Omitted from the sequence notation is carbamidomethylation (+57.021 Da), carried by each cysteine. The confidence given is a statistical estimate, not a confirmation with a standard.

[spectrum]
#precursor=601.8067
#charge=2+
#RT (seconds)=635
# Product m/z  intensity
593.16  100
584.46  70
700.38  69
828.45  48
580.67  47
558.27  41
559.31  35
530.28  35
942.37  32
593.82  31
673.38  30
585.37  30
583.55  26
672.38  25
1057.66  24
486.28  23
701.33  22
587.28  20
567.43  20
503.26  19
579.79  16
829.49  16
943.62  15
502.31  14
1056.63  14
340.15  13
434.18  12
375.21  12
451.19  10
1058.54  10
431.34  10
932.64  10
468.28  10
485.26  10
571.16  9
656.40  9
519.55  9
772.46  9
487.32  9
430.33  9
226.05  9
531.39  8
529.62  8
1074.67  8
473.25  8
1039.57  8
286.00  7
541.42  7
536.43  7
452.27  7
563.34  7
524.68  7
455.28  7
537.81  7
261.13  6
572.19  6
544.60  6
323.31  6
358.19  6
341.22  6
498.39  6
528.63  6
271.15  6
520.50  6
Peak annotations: 261.13 (y2) | 375.21 (y3) | 503.26 (y4) | 673.38 (y6) | 772.46 (y7) | 271.15 (b3) | 431.34 (b4) | 530.28 (b5) | 587.28 (b6) | 700.38 (b7) | 828.45 (b8) | 942.37 (b9) | 1056.63 (b10) | 358.19 (y3-NH3) | 485.26 (y4-H2O) | 486.28 (y4-NH3) | 1039.57 (b10-NH3) | 502.31 (a5) | 672.38 (a7) | 593.16 (p-H2O++) | 487.32 (y4-NH3 isotope) | 531.39 (b5 isotope) | 701.33 (b7 isotope) | 829.49 (b8 isotope)
Candidates, best first:
1. GGRCVGIQNNK [secure, 99%]
Modifications: only the fixed ones
Calculated monoisotopic mass: 1201.5986 Da
Share of listed intensity explained: 48%
Source protein: ATP-dependent 6-phosphofructokinase (pfkA, O34529)
Protein's organism: Bacillus subtilis
Observed mass: 1201.599 Da

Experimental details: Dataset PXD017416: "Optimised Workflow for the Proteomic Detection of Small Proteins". Source organism: Bacillus subtilis subsp. subtilis str. 168. The sample: strain: 168 trp+; material: cells; extract: Lys-C digest; method: LTQ Orbitrap Elite, CID. Precursor fragmentation: CID. Expect fragment mass errors of up to 0.5 m/z.